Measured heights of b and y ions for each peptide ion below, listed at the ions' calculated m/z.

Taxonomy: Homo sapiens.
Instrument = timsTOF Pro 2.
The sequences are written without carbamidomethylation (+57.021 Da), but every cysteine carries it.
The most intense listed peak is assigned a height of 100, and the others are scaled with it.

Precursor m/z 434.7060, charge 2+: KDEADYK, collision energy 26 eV
(244.129, 28) [b2+]
(310.176, 100) [y2+]
(373.172, 26) [b3+]
(444.209, 41) [b4+]
(496.240, 32) [y4+]
(559.236, 63) [b5+]
(625.283, 24) [y5+]
(722.299, 55) [b6+]
(740.310, 42) [y6+]

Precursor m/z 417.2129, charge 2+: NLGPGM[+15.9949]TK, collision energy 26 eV
(228.134, 43) [b2+]
(395.196, 9) [y3+]
(452.217, 68) [y4+]
(549.270, 36) [y5+]
(606.292, 100) [y6+]
(687.313, 8) [b7+]
(719.376, 23) [y7+]

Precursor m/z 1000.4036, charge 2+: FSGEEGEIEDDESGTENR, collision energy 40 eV
(289.162, 93) [y2+]
(421.172, 100) [b4+]
(519.252, 30) [y4+]
(550.214, 26) [b5+]
(576.274, 26) [y5+]
(607.236, 53) [b6+]
(663.306, 67) [y6+]
(736.278, 95) [b7+]
(849.362, 72) [b8+]
(907.375, 26) [y8+]
(978.405, 23) [b9+]
(1093.432, 49) [b10+]
(1151.445, 81) [y10+]

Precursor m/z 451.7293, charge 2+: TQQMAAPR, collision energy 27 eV
(230.114, 20) [b2+]
(272.172, 38) [y2+]
(343.209, 18) [y3+]
(358.172, 10) [b3+]
(414.246, 22) [y4+]
(545.286, 75) [y5+]
(560.250, 14) [b5+]
(673.345, 100) [y6+]
(801.404, 14) [y7+]

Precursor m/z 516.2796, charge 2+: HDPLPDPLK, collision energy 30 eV
(253.093, 52) [b2+]
(260.197, 23) [y2+]
(350.146, 18) [b3+]
(357.250, 100) [y3+]
(463.230, 5) [b4+]
(472.277, 23) [y4+]
(569.329, 67) [y5+]
(675.310, 41) [b6+]
(682.413, 10) [y6+]
(772.362, 6) [b7+]
(779.466, 66) [y7+]
(885.446, 21) [b8+]
(894.493, 20) [y8+]

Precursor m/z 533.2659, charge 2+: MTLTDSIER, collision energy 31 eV
(233.095, 26) [b2+]
(304.162, 39) [y2+]
(346.180, 11) [b3+]
(417.246, 25) [y3+]
(504.278, 46) [y4+]
(619.305, 100) [y5+]
(720.352, 100) [y6+]
(833.436, 50) [y7+]
(934.484, 49) [y8+]

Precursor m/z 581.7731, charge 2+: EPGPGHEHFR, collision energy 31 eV
(459.246, 100) [y3+]
(588.289, 79) [y4+]
(725.348, 85) [y5+]
(879.422, 66) [y7+]
(936.443, 23) [y8+]

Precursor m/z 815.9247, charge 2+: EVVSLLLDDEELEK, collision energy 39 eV
(229.118, 54) [b2+]
(276.155, 62) [y2+]
(328.187, 100) [b3+]
(389.239, 49) [y3+]
(415.219, 79) [b4+]
(518.282, 52) [y4+]
(528.303, 27) [b5+]
(641.387, 22) [b6+]
(647.325, 46) [y5+]
(754.471, 11) [b7+]
(762.352, 25) [y6+]
(869.498, 60) [b8+]
(877.379, 26) [y7+]
(984.525, 28) [b9+]
(990.463, 48) [y8+]
(1103.547, 24) [y9+]
(1216.631, 23) [y10+]
(1303.663, 28) [y11+]
(1355.694, 11) [b12+]

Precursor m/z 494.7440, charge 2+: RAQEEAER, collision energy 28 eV
(375.199, 35) [y3+]
(485.247, 100) [b4+]
(504.241, 54) [y4+]
(614.289, 99) [b5+]
(633.284, 15) [y5+]
(685.326, 66) [b6+]
(761.342, 37) [y6+]
(814.369, 97) [b7+]
(832.380, 35) [y7+]

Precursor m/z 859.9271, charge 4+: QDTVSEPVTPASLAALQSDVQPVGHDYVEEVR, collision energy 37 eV
(244.093, 52) [b2+]
(444.209, 90) [b4+]
(660.284, 67) [b6+]
(856.405, 19) [b8+]
(864.913, 100) [y15++]
(985.484, 73) [y17++]
(1021.003, 46) [y18++]
(1056.521, 94) [y19++]
(1325.658, 19) [b13+]

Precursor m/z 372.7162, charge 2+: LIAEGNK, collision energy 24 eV
(227.175, 12) [b2+]
(261.156, 6) [y2+]
(298.213, 4) [b3+]
(318.177, 45) [y3+]
(447.220, 27) [y4+]
(484.277, 5) [b5+]
(518.257, 100) [y5+]
(631.341, 38) [y6+]

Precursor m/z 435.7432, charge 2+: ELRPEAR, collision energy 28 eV
(375.199, 46) [y3+]
(399.235, 41) [b3+]
(472.251, 100) [y4+]
(496.288, 46) [b4+]
(625.330, 71) [b5+]
(628.353, 44) [y5+]
(696.367, 23) [b6+]